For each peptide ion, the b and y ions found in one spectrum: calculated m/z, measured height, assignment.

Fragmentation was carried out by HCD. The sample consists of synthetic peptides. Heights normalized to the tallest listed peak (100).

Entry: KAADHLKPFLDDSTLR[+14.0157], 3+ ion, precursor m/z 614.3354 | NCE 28
```text
mz 1077.557 | ab 100 | ion y9
mz 539.282 | ab 87 | ion y9^2+
mz 720.352 | ab 70 | ion y6
mz 856.952 | ab 58 | ion y15^2+
mz 833.436 | ab 54 | ion y7
mz 821.433 | ab 43 | ion y14^2+
mz 605.325 | ab 39 | ion y5
mz 636.346 | ab 38 | ion b6
mz 764.441 | ab 38 | ion b7
mz 728.401 | ab 29 | ion y12^2+
mz 603.330 | ab 28 | ion y10^2+
mz 980.505 | ab 22 | ion y8
mz 561.327 | ab 21 | ion b10^2+
mz 490.298 | ab 19 | ion y4
mz 382.724 | ab 18 | ion b7^2+
mz 523.262 | ab 16 | ion b5
mz 386.203 | ab 13 | ion b4
mz 618.840 | ab 13 | ion b11^2+
mz 189.135 | ab 12 | ion y1
mz 504.785 | ab 12 | ion b9^2+
mz 785.915 | ab 10 | ion y13^2+
mz 200.139 | ab 5 | ion b2
mz 659.872 | ab 5 | ion y11^2+
mz 676.354 | ab 5 | ion b12^2+
mz 431.251 | ab 3 | ion b8^2+
```

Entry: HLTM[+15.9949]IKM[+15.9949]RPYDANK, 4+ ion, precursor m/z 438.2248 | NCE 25
```text
mz 473.569 | ab 100 | ion b11^3+
mz 535.262 | ab 100 | ion b13^3+
mz 538.278 | ab 100 | ion y13^3+
mz 147.113 | ab 67 | ion y1
mz 497.248 | ab 67 | ion b12^3+
mz 500.583 | ab 67 | ion y12^3+
mz 251.150 | ab 33 | ion b2
mz 332.193 | ab 33 | ion y3
mz 505.740 | ab 33 | ion y8^2+
mz 569.787 | ab 33 | ion y9^2+
```

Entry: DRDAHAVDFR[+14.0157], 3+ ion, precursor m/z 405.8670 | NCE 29
```text
mz 336.203 | ab 100 | ion y2
mz 298.133 | ab 82 | ion b5^2+
mz 458.199 | ab 48 | ion b4
mz 621.336 | ab 43 | ion y5
mz 451.230 | ab 34 | ion y3
mz 387.162 | ab 30 | ion b3
mz 550.298 | ab 27 | ion y4
mz 333.651 | ab 22 | ion b6^2+
mz 595.258 | ab 19 | ion b5
mz 189.135 | ab 18 | ion y1
mz 440.699 | ab 16 | ion b8^2+
mz 379.701 | ab 7 | ion y6^2+
mz 272.135 | ab 5 | ion b2
mz 415.219 | ab 5 | ion y7^2+
mz 666.295 | ab 5 | ion b6
mz 383.186 | ab 3 | ion b7^2+
```

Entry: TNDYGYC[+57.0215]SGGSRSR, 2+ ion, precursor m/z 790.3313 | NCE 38
```text
mz 625.273 | ab 100 | ion y11^2+
mz 331.125 | ab 38 | ion b3
mz 216.098 | ab 24 | ion b2
mz 175.119 | ab 12 | ion y1
mz 433.698 | ab 12 | ion y8^2+
mz 262.151 | ab 9 | ion y2
mz 543.741 | ab 9 | ion y10^2+
mz 1086.474 | ab 8 | ion y10
mz 682.786 | ab 7 | ion y12^2+
mz 866.390 | ab 7 | ion y8
mz 515.230 | ab 6 | ion y9^2+
mz 706.359 | ab 5 | ion y7
mz 619.327 | ab 4 | ion y6
```

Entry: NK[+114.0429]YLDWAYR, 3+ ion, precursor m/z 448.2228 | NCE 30
```text
mz 409.219 | ab 100 | ion y3
mz 595.299 | ab 63 | ion y4
mz 338.182 | ab 51 | ion y2
mz 710.326 | ab 50 | ion y5
mz 357.188 | ab 32 | ion b2
mz 520.251 | ab 29 | ion b3
mz 175.119 | ab 22 | ion y1
mz 748.362 | ab 14 | ion b5
mz 823.410 | ab 12 | ion y6
mz 298.153 | ab 5 | ion y4^2+
mz 633.336 | ab 5 | ion b4
mz 260.629 | ab 4 | ion b3^2+
mz 986.473 | ab 3 | ion y7
mz 934.442 | ab 2 | ion b6
```

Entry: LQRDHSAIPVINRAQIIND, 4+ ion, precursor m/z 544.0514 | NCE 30
```text
mz 461.249 | ab 100 | ion b8^2+
mz 404.707 | ab 80 | ion b7^2+
mz 248.088 | ab 43 | ion y2
mz 850.471 | ab 36 | ion b15^2+
mz 567.317 | ab 35 | ion b15^3+
mz 921.490 | ab 34 | ion b8
mz 134.045 | ab 28 | ion y1
mz 907.013 | ab 25 | ion b16^2+
mz 369.188 | ab 14 | ion b6^2+
mz 559.309 | ab 14 | ion b10^2+
mz 808.406 | ab 12 | ion b7
mz 605.011 | ab 11 | ion b16^3+
mz 509.775 | ab 10 | ion b9^2+
mz 524.630 | ab 5 | ion b14^3+
mz 361.172 | ab 4 | ion y3
mz 325.672 | ab 3 | ion b5^2+
mz 650.337 | ab 3 | ion b5
mz 340.186 | ab 2 | ion b9^3+
mz 500.951 | ab 2 | ion b13^3+
mz 786.442 | ab 2 | ion b14^2+
mz 963.555 | ab 2 | ion b17^2+
mz 943.496 | ab 1 | ion y8
```

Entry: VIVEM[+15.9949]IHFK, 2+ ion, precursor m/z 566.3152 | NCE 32
```text
mz 919.471 | ab 100 | ion y7
mz 213.160 | ab 75 | ion b2
mz 820.402 | ab 42 | ion y6
mz 431.240 | ab 27 | ion y3
mz 460.239 | ab 22 | ion y7^2+
mz 691.360 | ab 17 | ion y5
mz 294.181 | ab 15 | ion y2
mz 516.781 | ab 11 | ion y8^2+
mz 544.324 | ab 10 | ion y4
mz 1032.555 | ab 7 | ion y8
mz 147.113 | ab 6 | ion y1
mz 312.228 | ab 5 | ion b3
mz 410.705 | ab 4 | ion y6^2+
mz 838.449 | ab 3 | ion b7
mz 441.271 | ab 2 | ion b4
mz 588.306 | ab 2 | ion b5
```

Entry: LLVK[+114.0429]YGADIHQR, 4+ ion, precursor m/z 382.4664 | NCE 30
```text
mz 440.236 | ab 100 | ion y3
mz 480.238 | ab 80 | ion y8^2+
mz 398.707 | ab 74 | ion y7^2+
mz 796.406 | ab 74 | ion y7
mz 277.164 | ab 66 | ion y4^2+
mz 220.622 | ab 56 | ion y3^2+
mz 303.178 | ab 55 | ion y2
mz 227.175 | ab 44 | ion b2
mz 553.320 | ab 41 | ion y4
mz 668.347 | ab 38 | ion y5
mz 959.469 | ab 31 | ion y8
mz 370.196 | ab 23 | ion y6^2+
mz 175.119 | ab 22 | ion y1
mz 739.385 | ab 18 | ion y6
mz 334.677 | ab 17 | ion y5^2+
mz 601.307 | ab 16 | ion y9^2+
mz 434.230 | ab 9 | ion y10^3+
mz 401.207 | ab 3 | ion y9^3+
mz 284.694 | ab 2 | ion b4^2+
mz 326.244 | ab 2 | ion b3
mz 471.925 | ab 2 | ion y11^3+
mz 650.841 | ab 2 | ion y10^2+
mz 568.382 | ab 1 | ion b4
```

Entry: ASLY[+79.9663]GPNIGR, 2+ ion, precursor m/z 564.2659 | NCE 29
```text
mz 856.371 | ab 100 | ion y7
mz 613.342 | ab 85 | ion y6
mz 485.231 | ab 58 | ion y8^2+
mz 556.320 | ab 27 | ion y5
mz 232.140 | ab 23 | ion y2
mz 969.455 | ab 17 | ion y8
mz 528.747 | ab 13 | ion y9^2+
mz 515.190 | ab 10 | ion b4
mz 159.076 | ab 8 | ion b2
mz 272.160 | ab 6 | ion b3
mz 345.224 | ab 5 | ion y3
mz 175.119 | ab 3 | ion y1
mz 428.689 | ab 3 | ion y7^2+
mz 459.267 | ab 2 | ion y4
mz 572.212 | ab 2 | ion b5
mz 896.391 | ab 2 | ion b8
mz 1056.487 | ab 2 | ion y9
mz 278.664 | ab 1 | ion y5^2+
```

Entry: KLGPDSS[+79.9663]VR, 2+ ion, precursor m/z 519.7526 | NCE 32
```text
mz 797.319 | ab 100 | ion y7
mz 274.187 | ab 89 | ion y2
mz 242.186 | ab 53 | ion b2
mz 175.119 | ab 42 | ion y1
mz 910.403 | ab 42 | ion y8
mz 511.287 | ab 19 | ion b5
mz 740.297 | ab 17 | ion y6
mz 299.208 | ab 14 | ion b3
mz 370.652 | ab 11 | ion y6^2+
mz 528.218 | ab 11 | ion y4
mz 399.163 | ab 8 | ion y7^2+
mz 643.245 | ab 6 | ion y5
mz 441.186 | ab 3 | ion y3
```

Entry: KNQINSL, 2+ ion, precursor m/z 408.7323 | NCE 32
```text
mz 132.102 | ab 100 | ion y1
mz 219.134 | ab 78 | ion y2
mz 371.204 | ab 56 | ion b3
mz 484.288 | ab 52 | ion b4
mz 598.331 | ab 27 | ion b5
mz 685.363 | ab 21 | ion b6
mz 243.145 | ab 20 | ion b2
mz 333.177 | ab 6 | ion y3
mz 299.669 | ab 5 | ion b5^2+
```

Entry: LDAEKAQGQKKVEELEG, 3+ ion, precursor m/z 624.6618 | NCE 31
```text
mz 777.910 | ab 100 | ion b14^2+
mz 834.452 | ab 84 | ion b15^2+
mz 229.118 | ab 69 | ion b2
mz 822.434 | ab 48 | ion y15^2+
mz 879.947 | ab 43 | ion y16^2+
mz 205.082 | ab 25 | ion y2
mz 713.388 | ab 20 | ion b13^2+
mz 300.155 | ab 16 | ion b3
mz 599.333 | ab 15 | ion b11^2+
mz 722.394 | ab 15 | ion y13^2+
mz 786.915 | ab 12 | ion y14^2+
mz 429.198 | ab 10 | ion b4
mz 628.330 | ab 10 | ion b6
mz 648.867 | ab 10 | ion b12^2+
mz 756.389 | ab 9 | ion b7
mz 318.166 | ab 8 | ion y3
mz 557.293 | ab 8 | ion b5
mz 658.346 | ab 7 | ion y12^2+
mz 898.973 | ab 5 | ion b16^2+
mz 1069.564 | ab 5 | ion b10
mz 803.415 | ab 3 | ion y7
mz 931.509 | ab 3 | ion y8
mz 941.469 | ab 3 | ion b9
mz 1116.589 | ab 3 | ion y10
mz 530.288 | ab 2 | ion y9^2+
mz 1197.659 | ab 2 | ion b11
mz 1315.685 | ab 2 | ion y12
```

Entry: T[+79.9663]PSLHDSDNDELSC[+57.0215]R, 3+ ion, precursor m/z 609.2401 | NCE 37
```text
mz 422.182 | ab 100 | ion y3
mz 535.266 | ab 80 | ion y4
mz 664.308 | ab 40 | ion y5
mz 779.335 | ab 21 | ion y6
mz 175.119 | ab 18 | ion y1
mz 1210.464 | ab 14 | ion y10
mz 335.150 | ab 10 | ion y2
mz 893.378 | ab 10 | ion y7
mz 674.265 | ab 9 | ion y11^2+
mz 1095.437 | ab 7 | ion y9
```